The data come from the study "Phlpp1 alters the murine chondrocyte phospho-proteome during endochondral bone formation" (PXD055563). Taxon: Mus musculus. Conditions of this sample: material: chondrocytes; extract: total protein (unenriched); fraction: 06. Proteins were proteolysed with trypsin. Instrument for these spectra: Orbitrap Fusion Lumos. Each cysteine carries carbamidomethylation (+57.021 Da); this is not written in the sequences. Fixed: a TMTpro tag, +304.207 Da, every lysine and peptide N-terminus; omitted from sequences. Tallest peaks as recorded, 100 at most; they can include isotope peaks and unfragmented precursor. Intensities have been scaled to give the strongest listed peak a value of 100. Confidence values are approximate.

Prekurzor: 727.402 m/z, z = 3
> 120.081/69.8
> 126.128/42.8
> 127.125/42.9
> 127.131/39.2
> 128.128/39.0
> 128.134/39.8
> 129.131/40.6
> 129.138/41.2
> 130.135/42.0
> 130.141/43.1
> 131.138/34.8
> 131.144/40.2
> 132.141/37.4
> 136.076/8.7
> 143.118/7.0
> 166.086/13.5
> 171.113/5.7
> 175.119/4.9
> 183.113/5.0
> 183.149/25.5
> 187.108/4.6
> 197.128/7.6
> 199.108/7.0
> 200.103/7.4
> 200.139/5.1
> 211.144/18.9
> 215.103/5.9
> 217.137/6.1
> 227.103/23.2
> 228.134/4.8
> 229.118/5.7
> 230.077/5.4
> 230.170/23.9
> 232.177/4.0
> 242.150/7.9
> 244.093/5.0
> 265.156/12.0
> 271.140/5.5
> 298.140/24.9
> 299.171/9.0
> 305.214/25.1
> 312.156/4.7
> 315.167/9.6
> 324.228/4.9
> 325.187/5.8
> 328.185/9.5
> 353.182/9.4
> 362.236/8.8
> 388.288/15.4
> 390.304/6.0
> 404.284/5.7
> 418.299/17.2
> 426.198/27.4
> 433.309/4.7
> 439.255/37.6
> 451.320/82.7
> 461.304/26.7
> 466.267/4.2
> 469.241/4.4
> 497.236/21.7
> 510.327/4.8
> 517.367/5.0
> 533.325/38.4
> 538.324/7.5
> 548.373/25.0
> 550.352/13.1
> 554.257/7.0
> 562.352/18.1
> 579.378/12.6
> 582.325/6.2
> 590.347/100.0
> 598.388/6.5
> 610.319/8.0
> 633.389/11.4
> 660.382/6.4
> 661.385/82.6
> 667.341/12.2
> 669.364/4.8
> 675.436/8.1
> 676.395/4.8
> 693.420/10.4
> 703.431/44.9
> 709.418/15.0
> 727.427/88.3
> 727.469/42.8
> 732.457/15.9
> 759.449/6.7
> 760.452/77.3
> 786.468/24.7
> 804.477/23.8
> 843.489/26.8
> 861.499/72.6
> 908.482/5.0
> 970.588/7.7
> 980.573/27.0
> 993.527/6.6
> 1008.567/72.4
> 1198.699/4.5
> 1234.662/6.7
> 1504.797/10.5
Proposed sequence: GVEITGFPEAQALGLQVF (very high, 99%)
Modified residues: only the fixed ones
Explained intensity: 56%
Backbone bonds with an ion: 11 of 17
Protein match: Trifunctional purine biosynthetic protein adenosine-3 (Gart, Q64737)
Residues: 351-368
Protein's organism: Mus musculus
Measured neutral mass: 2179.184 Da
Cleavage: one end was not made by the enzyme
Residues whose order the peaks leave open: P8-E9, A10-A12, L13-Q16
Annotated peaks:
m/z 120.081: F immonium
m/z 126.128: reporter
m/z 127.125: reporter
m/z 127.131: reporter
m/z 128.128: reporter
m/z 128.134: reporter
m/z 129.131: reporter
m/z 129.138: reporter
m/z 130.135: reporter
m/z 130.141: reporter
m/z 131.138: reporter
m/z 131.144: reporter
m/z 132.141: reporter
m/z 166.086: y1
m/z 242.150: internal-ALG
m/z 265.156: y2
m/z 271.140: internal-AQA
m/z 298.140: internal-PEA
m/z 299.171: internal-GLQ
m/z 305.214: whole tag
m/z 362.236: b1
m/z 426.198: internal-PEAQ
m/z 433.309: a2
m/z 461.304: b2
m/z 497.236: internal-PEAQA
m/z 562.352: a3
m/z 590.347: b3
m/z 610.319: internal-PEAQAL
m/z 675.436: a4
m/z 703.431: b4
m/z 786.468: b5-H2O
m/z 804.477: b5
m/z 843.489: b6-H2O
m/z 861.499: b6
m/z 980.573: a7
m/z 1008.567: b7
m/z 1234.662: b9
m/z 1504.797: b12